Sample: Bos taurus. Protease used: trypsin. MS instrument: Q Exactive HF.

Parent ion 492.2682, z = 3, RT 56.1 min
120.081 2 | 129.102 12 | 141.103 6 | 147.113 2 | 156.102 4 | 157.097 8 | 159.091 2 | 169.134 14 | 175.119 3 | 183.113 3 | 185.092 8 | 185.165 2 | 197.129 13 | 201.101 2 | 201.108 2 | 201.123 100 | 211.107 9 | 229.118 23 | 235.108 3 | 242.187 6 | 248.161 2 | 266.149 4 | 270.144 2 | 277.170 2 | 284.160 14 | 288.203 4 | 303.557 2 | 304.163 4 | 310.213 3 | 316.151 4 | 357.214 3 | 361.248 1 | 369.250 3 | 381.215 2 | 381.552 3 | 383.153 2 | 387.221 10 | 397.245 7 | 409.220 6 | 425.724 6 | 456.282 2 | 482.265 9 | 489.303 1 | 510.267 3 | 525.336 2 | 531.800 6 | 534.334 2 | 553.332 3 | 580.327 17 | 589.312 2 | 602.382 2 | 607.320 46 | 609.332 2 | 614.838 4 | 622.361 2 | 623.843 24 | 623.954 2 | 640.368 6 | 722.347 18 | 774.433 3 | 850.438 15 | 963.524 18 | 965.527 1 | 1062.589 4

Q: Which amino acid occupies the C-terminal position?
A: Residue: arginine (R).

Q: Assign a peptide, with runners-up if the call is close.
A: DISPVLKDPTSFR (prob. 0.99)

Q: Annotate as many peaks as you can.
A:
201.123,a2
607.320,y5
623.843,y11++
229.118,b2
722.347,y6
963.524,y8
580.327,y10++
850.438,y7
284.160,SPV internal
169.134,PV-CO internal
197.129,PV internal
387.221,y10+++
482.265,y8++
211.107,b2-H2O
185.092,SP internal
157.097,SP-CO internal
397.245,ISPV internal
409.220,y3
242.187,LK internal
425.724,y7++
531.800,y9++
304.163,y5++
266.149,SPV-H2O internal
316.151,b3
614.838,y11-H2O++
1062.589,y9
235.108,SF internal
553.332,PVLKD internal
510.267,y4
310.213,PVL internal
175.119,y1
357.214,LKD internal
456.282,VLKD internal
120.081,immonium F
589.312,y5-H2O
965.527,b9